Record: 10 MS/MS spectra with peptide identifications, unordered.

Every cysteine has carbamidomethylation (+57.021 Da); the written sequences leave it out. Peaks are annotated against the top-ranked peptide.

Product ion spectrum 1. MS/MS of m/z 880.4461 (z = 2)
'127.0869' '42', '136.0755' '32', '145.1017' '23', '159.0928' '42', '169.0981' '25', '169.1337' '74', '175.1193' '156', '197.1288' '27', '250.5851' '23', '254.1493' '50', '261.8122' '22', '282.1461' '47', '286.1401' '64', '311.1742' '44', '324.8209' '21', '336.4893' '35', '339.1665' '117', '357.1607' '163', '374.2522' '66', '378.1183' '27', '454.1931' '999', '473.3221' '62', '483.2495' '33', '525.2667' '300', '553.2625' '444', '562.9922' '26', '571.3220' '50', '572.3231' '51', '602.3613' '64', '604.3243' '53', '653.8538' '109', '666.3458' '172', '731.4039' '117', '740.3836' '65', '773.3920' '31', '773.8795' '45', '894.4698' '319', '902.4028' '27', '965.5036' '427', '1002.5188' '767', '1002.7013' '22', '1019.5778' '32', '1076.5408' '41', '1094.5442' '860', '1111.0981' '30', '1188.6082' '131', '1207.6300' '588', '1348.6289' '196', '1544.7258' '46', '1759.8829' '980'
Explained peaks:
y1: 175.1193
y3: 374.2522
y4: 473.3221
y5: 602.3613
y6: 731.4039
y7: 894.4698
y8: 965.5036
y9: 1094.5442
y10: 1207.6300
y10^2: 604.3243
y11^2: 653.8538
b3: 282.1461
b4: 339.1665
b5: 454.1931
b6: 553.2625
b7: 666.3458
y9-18: 1076.5408
a3: 254.1493
a4: 311.1742
a6: 525.2667
precursor: 1759.8829
int. LGD: 286.1401
immonium Y: 136.0755
Peptide matches:
1. [-17.0265]-QGLGDVIEAYEEVAKR - 99%

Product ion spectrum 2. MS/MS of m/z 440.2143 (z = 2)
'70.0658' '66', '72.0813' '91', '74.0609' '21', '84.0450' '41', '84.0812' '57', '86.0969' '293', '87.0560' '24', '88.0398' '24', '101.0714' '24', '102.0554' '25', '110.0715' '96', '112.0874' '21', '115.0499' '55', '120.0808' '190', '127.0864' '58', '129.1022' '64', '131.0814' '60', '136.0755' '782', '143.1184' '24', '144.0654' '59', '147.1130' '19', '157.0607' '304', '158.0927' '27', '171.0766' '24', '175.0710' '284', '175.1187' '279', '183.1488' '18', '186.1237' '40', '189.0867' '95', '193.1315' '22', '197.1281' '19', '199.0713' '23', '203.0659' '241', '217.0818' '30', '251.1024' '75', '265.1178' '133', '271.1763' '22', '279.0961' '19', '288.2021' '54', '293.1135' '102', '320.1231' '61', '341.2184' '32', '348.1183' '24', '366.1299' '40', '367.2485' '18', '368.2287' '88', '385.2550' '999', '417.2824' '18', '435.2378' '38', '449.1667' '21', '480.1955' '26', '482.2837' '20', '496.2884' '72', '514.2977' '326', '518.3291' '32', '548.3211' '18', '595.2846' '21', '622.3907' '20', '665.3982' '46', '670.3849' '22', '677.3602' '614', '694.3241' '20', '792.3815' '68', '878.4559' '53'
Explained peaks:
y1: 175.1187
y2: 288.2021
y3: 385.2550
y4: 514.2977
y5: 677.3602
y6: 792.3815
b2: 203.0659
b3: 366.1299
y1-17: 158.0927
y2-17: 271.1763
y3-17: 368.2287
y4-18: 496.2884
b3-18: 348.1183
a2: 175.0710
int. DY-28: 251.1024
int. YE-28: 265.1178
int. DY: 279.0961
int. YE: 293.1135
immonium P: 70.0658
immonium E-18: 84.0450
immonium L/I: 86.0969
immonium D: 88.0398
immonium E: 102.0554
immonium R-17: 112.0874
immonium Y: 136.0755
Peptide matches:
1. SDYEPLR - 99%

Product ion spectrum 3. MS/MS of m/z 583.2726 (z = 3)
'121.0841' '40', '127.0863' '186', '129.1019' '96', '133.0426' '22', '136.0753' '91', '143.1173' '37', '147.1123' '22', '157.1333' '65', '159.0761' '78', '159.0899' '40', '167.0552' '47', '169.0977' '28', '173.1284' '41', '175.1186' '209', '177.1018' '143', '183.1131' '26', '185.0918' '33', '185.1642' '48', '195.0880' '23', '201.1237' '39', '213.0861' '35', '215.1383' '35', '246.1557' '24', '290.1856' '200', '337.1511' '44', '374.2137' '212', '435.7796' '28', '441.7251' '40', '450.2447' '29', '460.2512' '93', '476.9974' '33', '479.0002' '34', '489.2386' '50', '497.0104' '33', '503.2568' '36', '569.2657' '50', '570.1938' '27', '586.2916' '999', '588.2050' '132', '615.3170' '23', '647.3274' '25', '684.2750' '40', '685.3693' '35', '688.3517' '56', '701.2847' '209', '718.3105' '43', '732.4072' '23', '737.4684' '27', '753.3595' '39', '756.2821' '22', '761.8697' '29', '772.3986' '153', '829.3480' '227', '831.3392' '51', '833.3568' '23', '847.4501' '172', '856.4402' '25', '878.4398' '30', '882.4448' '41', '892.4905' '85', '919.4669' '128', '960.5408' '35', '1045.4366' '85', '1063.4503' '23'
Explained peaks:
y1: 175.1186
y3: 374.2137
y4: 489.2386
y5: 586.2916
y6: 685.3693
y7: 772.3986
y8: 919.4669
b2: 195.0880
b5: 588.2050
b6: 701.2847
b7: 829.3480
b9: 1063.4503
y5-17: 569.2657
b5-18: 570.1938
b9-18: 1045.4366
int. PD-28: 185.0918
int. PD: 213.0861
immonium Y: 136.0753
Peptide matches:
1. GHYDDLQFSVPDAQR - 99%

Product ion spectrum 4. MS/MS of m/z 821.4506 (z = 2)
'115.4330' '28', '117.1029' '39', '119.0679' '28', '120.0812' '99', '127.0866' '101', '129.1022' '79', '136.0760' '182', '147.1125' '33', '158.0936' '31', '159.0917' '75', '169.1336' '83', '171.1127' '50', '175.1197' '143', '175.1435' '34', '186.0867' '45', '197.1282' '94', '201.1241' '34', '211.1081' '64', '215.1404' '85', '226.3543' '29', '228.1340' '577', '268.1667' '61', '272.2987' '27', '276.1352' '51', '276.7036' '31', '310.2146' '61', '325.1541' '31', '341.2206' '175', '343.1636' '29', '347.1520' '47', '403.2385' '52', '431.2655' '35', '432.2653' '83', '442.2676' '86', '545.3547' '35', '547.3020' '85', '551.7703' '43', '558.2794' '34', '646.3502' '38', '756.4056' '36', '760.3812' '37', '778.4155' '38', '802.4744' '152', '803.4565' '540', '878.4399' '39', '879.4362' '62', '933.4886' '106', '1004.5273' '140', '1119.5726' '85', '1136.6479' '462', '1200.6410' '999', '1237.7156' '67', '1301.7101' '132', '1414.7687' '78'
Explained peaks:
y1: 175.1197
y9: 933.4886
y10: 1004.5273
y12: 1200.6410
y13: 1301.7101
y14: 1414.7687
b2: 228.1340
b3: 341.2206
b4: 442.2676
y1-17: 158.0936
y8-64: 756.4056
y12-64: 1136.6479
b2-17: 211.1081
int. PV-28: 169.1336
int. VA: 171.1127
int. PV: 197.1282
int. LT: 215.1404
int. PVA: 268.1667
Peptide matches:
1. VQLTPVALAEGM[+15.9949]AVAR - 90%

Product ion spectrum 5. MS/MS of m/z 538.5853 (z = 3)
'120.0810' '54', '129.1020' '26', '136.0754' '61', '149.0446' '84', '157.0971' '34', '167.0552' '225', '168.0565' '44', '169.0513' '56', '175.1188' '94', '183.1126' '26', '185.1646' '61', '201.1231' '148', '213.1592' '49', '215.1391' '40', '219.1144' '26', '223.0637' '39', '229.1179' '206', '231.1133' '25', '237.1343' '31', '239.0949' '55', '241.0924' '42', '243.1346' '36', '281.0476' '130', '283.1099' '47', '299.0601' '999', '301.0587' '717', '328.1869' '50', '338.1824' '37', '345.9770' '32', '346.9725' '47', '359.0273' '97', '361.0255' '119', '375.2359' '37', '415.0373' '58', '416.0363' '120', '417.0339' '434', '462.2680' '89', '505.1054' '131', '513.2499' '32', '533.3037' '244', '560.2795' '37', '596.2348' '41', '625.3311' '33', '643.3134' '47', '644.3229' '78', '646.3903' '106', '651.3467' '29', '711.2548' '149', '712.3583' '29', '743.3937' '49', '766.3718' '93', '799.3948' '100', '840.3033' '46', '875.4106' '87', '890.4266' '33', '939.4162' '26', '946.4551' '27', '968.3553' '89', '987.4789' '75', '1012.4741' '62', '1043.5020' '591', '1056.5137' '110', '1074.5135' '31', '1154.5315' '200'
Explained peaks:
y1: 175.1188
y3: 375.2359
y4: 462.2680
y5: 533.3037
y6: 646.3903
b2: 237.1343
b5: 596.2348
b6: 711.2548
b7: 840.3033
b8: 968.3553
Peptide matches:
1. HVDDEDEQLASSLR - 90%

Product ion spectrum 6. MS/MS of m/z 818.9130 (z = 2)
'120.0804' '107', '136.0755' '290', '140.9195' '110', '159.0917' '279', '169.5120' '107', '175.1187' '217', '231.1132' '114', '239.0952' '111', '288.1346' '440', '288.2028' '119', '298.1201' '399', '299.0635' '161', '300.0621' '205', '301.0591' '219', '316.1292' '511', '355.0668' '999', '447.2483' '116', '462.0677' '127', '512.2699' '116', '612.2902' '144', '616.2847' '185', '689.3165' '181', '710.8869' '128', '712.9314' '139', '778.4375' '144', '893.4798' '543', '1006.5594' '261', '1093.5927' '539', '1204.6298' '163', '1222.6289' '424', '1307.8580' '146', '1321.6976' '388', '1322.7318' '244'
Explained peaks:
y1: 175.1187
y2: 288.2028
y6: 778.4375
y7: 893.4798
y8: 1006.5594
y9: 1093.5927
y10: 1222.6289
y11: 1321.6976
b2: 316.1292
y10-18: 1204.6298
b2-18: 298.1201
a2: 288.1346
immonium Y: 136.0755
immonium W: 159.0917
Peptide matches:
1. EWVESLDYLDVLR - 99%

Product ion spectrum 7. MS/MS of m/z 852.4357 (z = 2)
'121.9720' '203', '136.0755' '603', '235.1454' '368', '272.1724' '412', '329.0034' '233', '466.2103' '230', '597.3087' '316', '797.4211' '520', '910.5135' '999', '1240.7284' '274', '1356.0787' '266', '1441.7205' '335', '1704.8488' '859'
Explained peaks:
y2: 272.1724
y5: 597.3087
y7: 797.4211
y8: 910.5135
y13: 1441.7205
a2: 235.1454
immonium Y: 136.0755
Peptide matches:
1. VYDSDTILSLSHTPR - 90%

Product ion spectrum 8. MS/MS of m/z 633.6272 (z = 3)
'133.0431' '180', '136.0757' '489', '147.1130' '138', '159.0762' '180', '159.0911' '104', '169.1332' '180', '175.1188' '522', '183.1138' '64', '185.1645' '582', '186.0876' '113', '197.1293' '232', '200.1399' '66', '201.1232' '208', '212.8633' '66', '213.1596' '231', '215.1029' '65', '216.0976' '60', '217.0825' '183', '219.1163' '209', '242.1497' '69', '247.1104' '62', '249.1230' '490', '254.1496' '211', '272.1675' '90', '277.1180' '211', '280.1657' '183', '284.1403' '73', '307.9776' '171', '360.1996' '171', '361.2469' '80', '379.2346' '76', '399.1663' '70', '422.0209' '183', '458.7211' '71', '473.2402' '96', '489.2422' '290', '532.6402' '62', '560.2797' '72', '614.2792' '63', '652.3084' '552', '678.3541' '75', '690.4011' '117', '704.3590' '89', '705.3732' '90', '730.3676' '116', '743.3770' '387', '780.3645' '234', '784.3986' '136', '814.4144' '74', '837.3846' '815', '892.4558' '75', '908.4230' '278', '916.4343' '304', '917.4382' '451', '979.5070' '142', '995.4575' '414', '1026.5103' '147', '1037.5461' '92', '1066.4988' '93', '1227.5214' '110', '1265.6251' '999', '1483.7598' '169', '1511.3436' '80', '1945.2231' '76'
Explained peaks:
y1: 175.1188
y3: 360.1996
y4: 489.2422
y5: 652.3084
y6: 780.3645
y7: 837.3846
y8: 908.4230
y9: 995.4575
y10: 1066.4988
b2: 277.1180
b4: 473.2402
a2: 249.1230
int. SAG: 216.0976
immonium C(cam): 133.0431
immonium Y: 136.0757
Peptide matches:
1. FEPVTVCASAGQYENAR - 99%

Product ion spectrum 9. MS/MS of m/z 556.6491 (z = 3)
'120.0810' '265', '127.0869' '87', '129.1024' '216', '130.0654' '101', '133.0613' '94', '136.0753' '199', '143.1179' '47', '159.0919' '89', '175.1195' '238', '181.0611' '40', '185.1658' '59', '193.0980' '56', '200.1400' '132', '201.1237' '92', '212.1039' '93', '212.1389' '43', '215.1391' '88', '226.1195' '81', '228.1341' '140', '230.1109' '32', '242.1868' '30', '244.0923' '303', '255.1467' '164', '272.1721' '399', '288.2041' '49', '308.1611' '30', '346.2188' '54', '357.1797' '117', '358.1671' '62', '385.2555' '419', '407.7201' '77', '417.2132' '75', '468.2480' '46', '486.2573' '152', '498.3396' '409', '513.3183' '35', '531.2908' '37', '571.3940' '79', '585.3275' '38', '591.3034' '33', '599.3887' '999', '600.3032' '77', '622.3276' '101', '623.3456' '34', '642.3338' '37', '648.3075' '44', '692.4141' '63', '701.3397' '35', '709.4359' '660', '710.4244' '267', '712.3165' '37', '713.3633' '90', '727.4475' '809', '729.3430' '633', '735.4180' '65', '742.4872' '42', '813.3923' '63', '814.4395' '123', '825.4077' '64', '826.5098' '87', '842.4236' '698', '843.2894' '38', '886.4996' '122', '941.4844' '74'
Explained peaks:
y1: 175.1195
y2: 272.1721
y3: 385.2555
y4: 498.3396
y5: 599.3887
y6: 727.4475
y7: 826.5098
b2: 244.0923
b3: 357.1797
b5: 600.3032
b6: 729.3430
b7: 842.4236
b8: 941.4844
y2-17: 255.1467
y6-18: 709.4359
y6-17: 710.4244
b4-17: 468.2480
b6-17: 712.3165
b7-17: 825.4077
int. VQ-28: 200.1400
int. TL: 215.1391
int. VQ: 228.1341
int. LK: 242.1868
int. LKDE: 486.2573
Peptide matches:
1. DQLKDEIVQTLLPR - 99%

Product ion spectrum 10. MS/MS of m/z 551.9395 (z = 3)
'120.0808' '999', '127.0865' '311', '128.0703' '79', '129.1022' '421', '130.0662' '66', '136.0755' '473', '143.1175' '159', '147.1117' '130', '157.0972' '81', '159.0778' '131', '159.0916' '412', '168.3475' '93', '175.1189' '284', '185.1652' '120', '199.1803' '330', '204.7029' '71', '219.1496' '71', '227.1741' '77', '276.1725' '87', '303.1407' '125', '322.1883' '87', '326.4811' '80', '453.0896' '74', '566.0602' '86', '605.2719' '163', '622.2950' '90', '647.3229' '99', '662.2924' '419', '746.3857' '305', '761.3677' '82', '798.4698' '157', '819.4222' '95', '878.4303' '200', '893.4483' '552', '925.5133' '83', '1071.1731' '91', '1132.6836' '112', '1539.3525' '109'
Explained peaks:
y1: 147.1117
y6: 605.2719
y6^2: 303.1407
y7: 662.2924
y8: 761.3677
b5: 647.3229
b6: 746.3857
b7: 893.4483
y1-18: 129.1022
immonium F: 120.0808
Peptide matches:
1. DREFVVFVGPSGCGK - 90%

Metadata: The sample material stems from Pseudomonas aeruginosa BWHPSA046. The digestion used trypsin. Spectra from Q Exactive Plus. The peak lists were processed by MaxQuant, which moves fragments of known charge to their 1+ m/z.